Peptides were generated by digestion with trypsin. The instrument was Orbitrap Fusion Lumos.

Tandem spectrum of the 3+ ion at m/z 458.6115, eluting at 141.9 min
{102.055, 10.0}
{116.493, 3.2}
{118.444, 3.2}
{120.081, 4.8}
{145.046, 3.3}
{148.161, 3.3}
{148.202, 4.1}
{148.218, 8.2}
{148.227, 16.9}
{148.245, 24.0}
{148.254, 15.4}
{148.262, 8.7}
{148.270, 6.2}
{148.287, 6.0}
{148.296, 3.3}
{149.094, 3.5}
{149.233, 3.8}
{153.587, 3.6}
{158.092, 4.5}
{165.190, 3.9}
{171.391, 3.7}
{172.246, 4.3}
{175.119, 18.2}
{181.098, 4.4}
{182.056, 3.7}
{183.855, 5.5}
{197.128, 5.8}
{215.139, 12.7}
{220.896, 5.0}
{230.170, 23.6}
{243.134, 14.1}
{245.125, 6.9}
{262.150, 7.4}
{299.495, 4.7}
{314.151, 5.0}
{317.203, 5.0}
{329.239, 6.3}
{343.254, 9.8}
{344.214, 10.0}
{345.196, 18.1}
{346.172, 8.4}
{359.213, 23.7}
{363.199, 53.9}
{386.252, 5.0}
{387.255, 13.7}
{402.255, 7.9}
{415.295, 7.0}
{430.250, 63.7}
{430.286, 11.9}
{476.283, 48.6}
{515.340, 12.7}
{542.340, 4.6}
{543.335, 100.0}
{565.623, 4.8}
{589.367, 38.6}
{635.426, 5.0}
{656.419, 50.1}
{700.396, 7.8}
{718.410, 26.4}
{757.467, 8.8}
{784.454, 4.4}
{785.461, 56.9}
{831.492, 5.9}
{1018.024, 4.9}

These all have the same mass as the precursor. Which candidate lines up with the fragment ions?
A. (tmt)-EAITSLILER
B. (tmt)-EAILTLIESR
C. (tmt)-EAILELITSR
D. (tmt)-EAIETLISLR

C. Counting the matched b and y ions gives 5 for A, 9 for B, 12 for C and 5 for D.

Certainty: 99%
Fragment assignments:
543.335	b3
430.250	b2
785.461	b5
363.199	y3
656.419	b4
476.283	y4
589.367	y5
718.410	y6
359.213	b1
230.170	tag ion
175.119	y1
243.134	int. LE
515.340	a3
215.139	int. IT
102.055	immonium E
757.467	a5
346.172	y3-17
402.255	a2
700.396	y6-18
262.150	y2
245.125	y2-17
831.492	y7
197.128	int. IT-18
158.092	y1-17